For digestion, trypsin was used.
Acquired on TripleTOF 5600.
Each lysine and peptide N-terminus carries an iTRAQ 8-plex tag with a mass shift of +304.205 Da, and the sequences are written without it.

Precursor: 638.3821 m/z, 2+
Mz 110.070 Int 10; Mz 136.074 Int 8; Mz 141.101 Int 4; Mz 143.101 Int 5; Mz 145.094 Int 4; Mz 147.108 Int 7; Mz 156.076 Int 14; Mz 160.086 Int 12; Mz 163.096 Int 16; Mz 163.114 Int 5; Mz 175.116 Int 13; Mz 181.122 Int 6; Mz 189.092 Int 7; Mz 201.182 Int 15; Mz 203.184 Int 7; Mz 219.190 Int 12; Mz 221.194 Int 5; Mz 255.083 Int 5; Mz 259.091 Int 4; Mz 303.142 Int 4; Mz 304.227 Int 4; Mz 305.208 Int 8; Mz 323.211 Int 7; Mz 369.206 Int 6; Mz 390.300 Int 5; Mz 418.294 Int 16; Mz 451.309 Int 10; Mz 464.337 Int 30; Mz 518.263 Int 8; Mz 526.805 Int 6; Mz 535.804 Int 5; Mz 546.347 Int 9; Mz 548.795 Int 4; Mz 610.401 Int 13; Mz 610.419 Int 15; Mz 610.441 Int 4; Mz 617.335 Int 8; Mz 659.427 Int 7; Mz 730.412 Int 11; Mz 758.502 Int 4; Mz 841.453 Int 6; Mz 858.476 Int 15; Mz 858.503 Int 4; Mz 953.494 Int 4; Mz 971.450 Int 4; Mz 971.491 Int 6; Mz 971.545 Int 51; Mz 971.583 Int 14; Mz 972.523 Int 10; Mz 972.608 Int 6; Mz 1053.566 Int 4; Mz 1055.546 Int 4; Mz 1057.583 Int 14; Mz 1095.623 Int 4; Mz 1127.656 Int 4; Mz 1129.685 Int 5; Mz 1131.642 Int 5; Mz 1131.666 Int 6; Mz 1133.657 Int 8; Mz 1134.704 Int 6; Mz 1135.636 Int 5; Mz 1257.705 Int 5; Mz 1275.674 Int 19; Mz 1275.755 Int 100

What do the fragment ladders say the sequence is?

Since the precursor at m/z 638.3821 has charge 2+, its neutral mass is 1274.750 Da.

From a start of water plus a proton (19.018), the y ions read from the C-terminal end:
y1 175.116: +156.098 = R
y ion 518.263: +343.147 = a stretch of undetermined residues
y ion 617.335: +99.072 = V
y ion 730.412: +113.077 = L/I
y ion 858.476: +128.064 = Q
Beyond the last y ion, up to the whole peptide (MH+): 417.28 = L/I with the terminal +304.21

The b ions, taken from the N-terminus, build up from a proton (1.007):
b1 418.294: +417.287 = L/I with the terminal +304.21
b2 546.347: +128.053 = Q
b3 659.427: +113.080 = L/I
b4 758.502: +99.075 = V

Result: LQLV[343.147 Da]R, incomplete where a mass is shown. Each L may be isoleucine.

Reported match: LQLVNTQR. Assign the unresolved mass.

- NTQ: calculated 343.149, observed 343.147
The whole peptide comes to 1274.761 Da, against 1274.750 measured.

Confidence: high, 99%
Fragment ions: [(175.116, "y1"), (305.208, "whole tag"), (390.300, "a1"), (418.294, "b1"), (518.263, "y4"), (546.347, "b2"), (617.335, "y5"), (659.427, "b3"), (730.412, "y6"), (758.502, "b4"), (841.453, "y7-NH3"), (858.476, "y7"), (1275.755, "prec")]